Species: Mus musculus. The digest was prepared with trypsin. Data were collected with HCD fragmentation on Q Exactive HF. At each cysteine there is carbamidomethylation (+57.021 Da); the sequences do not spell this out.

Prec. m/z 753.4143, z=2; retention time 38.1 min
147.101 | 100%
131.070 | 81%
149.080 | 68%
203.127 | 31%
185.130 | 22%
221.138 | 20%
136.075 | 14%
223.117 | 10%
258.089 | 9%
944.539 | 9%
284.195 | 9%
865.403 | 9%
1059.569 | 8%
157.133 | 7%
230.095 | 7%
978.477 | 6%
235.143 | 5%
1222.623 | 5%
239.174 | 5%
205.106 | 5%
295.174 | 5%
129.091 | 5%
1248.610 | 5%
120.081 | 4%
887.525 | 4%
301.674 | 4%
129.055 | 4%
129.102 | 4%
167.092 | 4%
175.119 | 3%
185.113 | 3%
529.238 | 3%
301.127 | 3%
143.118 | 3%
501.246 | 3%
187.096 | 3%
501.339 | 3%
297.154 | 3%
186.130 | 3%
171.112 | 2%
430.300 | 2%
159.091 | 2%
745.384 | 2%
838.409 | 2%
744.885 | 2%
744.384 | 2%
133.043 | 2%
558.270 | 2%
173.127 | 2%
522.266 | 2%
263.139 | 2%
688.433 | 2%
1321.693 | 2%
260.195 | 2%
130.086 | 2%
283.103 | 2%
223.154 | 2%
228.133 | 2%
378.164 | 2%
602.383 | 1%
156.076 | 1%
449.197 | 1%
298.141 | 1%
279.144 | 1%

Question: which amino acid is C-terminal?
K, lysine.

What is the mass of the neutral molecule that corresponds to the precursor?
Multiplying (m/z − 1.00728) by 2 gives a neutral mass of 1504.814 Da.

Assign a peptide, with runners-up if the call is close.
IAVYDGPSTTAGLLK 99%

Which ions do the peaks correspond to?
y_1-18 (129.10) | y_1-17 (130.09) | immonium Y (136.08) | a_2 (157.13) | b_2 (185.13) | y_2 (260.20) | b_3 (284.20) | y_4 (430.30) | y_5 (501.34) | y_6 (602.38) | y_9 (887.53) | y_10 (944.54) | y_11 (1059.57) | y_12 (1222.62) | y_13 (1321.69)

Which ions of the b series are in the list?
b2 and b3.

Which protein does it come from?
CUB and zona pellucida-like domain-containing protein 1 (Cuzd1, P70412), residues 212 to 226.

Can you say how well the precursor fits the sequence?
By calculation the m/z is 753.4141, which means an error of +0.2 ppm.